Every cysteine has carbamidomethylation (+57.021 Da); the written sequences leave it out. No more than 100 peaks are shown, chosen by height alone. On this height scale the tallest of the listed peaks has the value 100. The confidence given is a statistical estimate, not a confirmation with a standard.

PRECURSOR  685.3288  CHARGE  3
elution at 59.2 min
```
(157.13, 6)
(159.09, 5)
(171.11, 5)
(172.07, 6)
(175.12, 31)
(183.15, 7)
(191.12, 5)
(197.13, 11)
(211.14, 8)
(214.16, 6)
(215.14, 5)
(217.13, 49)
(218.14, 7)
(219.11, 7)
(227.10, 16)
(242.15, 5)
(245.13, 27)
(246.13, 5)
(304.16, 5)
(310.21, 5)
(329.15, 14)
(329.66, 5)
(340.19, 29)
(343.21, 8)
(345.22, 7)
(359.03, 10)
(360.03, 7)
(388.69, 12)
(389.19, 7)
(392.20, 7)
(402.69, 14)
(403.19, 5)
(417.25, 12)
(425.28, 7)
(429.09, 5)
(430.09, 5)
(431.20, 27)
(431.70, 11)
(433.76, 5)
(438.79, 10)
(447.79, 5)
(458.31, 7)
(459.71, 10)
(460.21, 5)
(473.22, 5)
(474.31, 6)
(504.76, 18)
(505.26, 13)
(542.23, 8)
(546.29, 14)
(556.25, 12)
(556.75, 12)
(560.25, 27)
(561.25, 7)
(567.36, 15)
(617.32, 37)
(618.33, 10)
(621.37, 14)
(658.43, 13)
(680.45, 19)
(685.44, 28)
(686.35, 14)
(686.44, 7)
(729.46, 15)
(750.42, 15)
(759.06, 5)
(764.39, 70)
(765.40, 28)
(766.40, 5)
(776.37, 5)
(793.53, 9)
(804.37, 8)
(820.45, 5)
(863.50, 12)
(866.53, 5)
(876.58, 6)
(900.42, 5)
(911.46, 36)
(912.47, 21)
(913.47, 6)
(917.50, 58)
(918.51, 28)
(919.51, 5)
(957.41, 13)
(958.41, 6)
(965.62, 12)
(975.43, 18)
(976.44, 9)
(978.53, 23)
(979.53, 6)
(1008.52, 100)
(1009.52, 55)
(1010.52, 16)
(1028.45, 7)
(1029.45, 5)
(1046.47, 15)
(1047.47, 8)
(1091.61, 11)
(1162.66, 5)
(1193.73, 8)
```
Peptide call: SPFGGGGPFGGGAPFFAELER
Estimated confidence: 98%
Elemental formula: C96H132N24O27 | Monoisotopic mass: 2052.9694 Da | Explained intensity: 44% | Bond coverage: 11 of 20 | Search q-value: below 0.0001 | Protein: Hydrolase (FRAAL6032, Q0RD18) | Location: 21-41 | Observed mass: 2052.965 Da | Stretches of unproven order: S1-G7, P8-F9
Interpreted peaks:
mz,ion
1008.52,y8
764.39,y6
1009.52,y8 isotope
617.32,y5
911.46,y7
175.12,y1
765.40,y6 isotope
560.25,b7
912.47,y7 isotope
975.43,b12
504.76,y8^2
1010.52,y8 2nd isotope
1046.47,b13
546.29,y4
505.26,y8^2 isotope
417.25,y3
618.33,y5 isotope
976.44,b12 isotope
804.37,b9
1047.47,b13 isotope
542.23,b7-18
392.20,int PFF
561.25,b7 isotope
1028.45,b13-18
172.07,int GGG
913.47,y7 2nd isotope
473.22,int PFGGGG
766.40,y6 2nd isotope
776.37,a9
1029.45,b13-18 isotope
304.16,y2

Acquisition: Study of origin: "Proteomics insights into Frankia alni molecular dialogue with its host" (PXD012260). The sample was obtained from Frankia alni ACN14a. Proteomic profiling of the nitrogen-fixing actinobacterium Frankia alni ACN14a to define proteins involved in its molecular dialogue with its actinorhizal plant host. Sample details: strain: ACN14a. Peptides were produced with trypsin as the protease. The measurements were made on Q Exactive.